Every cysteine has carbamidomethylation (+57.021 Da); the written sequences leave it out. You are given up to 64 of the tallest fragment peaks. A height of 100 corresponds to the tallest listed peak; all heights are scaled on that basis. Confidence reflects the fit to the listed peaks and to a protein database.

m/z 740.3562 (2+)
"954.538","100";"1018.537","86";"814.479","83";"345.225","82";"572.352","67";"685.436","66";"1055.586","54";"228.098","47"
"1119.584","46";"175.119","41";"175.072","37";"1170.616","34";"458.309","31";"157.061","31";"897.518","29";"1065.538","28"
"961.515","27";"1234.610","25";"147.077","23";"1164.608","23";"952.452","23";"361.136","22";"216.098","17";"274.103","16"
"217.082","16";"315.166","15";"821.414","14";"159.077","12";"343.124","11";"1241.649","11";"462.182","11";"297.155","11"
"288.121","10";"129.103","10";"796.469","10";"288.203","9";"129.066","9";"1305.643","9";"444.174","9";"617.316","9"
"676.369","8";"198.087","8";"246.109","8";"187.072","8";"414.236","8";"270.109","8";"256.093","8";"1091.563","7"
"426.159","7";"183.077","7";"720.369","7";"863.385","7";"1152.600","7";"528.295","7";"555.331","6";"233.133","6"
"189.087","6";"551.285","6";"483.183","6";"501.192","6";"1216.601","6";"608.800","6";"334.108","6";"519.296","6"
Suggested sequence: SSADTGM(ox)ELNIGIR [99%]
PTMs: oxidation on M7
Theoretical neutral mass: 1478.7035 Da
Matched intensity: 82%
Backbone bonds with an ion: 12 of 13
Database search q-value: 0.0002
Protein: Outer membrane protein beta-barrel domain-containing protein (VC_1154, Q9KSV2)
Residues: 107-120
Observed mass: 1478.698 Da
Order not fixed by the main ion series: none
Ion assignments: 175.119 -> y1, 288.203 -> y2, 345.225 -> y3, 458.309 -> y4, 572.352 -> y5, 685.436 -> y6, 814.479 -> y7, 961.515 -> y8, 1018.537 -> y9, 1119.584 -> y10, 1234.610 -> y11, 1305.643 -> y12, 175.072 -> b2, 246.109 -> b3, 361.136 -> b4, 462.182 -> b5, 555.331 -> y5-NH3, 796.469 -> y7-H2O, 897.518 -> y8-CH4SO, 954.538 -> y9-CH4SO, 1055.586 -> y10-CH4SO, 551.285 -> y10-H2O 2+, 1170.616 -> y11-CH4SO, 1216.601 -> y11-H2O, 608.800 -> y11-H2O 2+, 1241.649 -> y12-CH4SO, 157.061 -> b2-H2O, 228.098 -> b3-H2O, 343.124 -> b4-H2O, 444.174 -> b5-H2O, 501.192 -> b6-H2O, 147.077 -> a2, 159.077 -> internal-SA, 187.072 -> internal-AD, 189.087 -> internal-DT-CO, 217.082 -> internal-DT, 256.093 -> internal-SAD-H2O, 270.109 -> internal-ADT-H2O, 274.103 -> internal-SAD, 288.121 -> internal-ADT, 334.108 -> internal-GM(ox)E
Another precursor seems to contribute: NTVVIMTSNLGSSR, charge 2, m/z 739.89; its peaks: 216.098 -> b2, 315.166 -> b3, 414.236 -> b4, 720.369 -> y7, 821.414 -> y8, 952.452 -> y9, 1065.538 -> y10, 1164.608 -> y11

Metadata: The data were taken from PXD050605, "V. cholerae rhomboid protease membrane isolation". The sample was taken from Vibrio cholerae O1 biovar El Tor str. N16961. Conditions of this sample: strain: N16961; material: membrane fraction; fraction: gel band 10. Digestion: trypsin. Acquired on Orbitrap Fusion Lumos.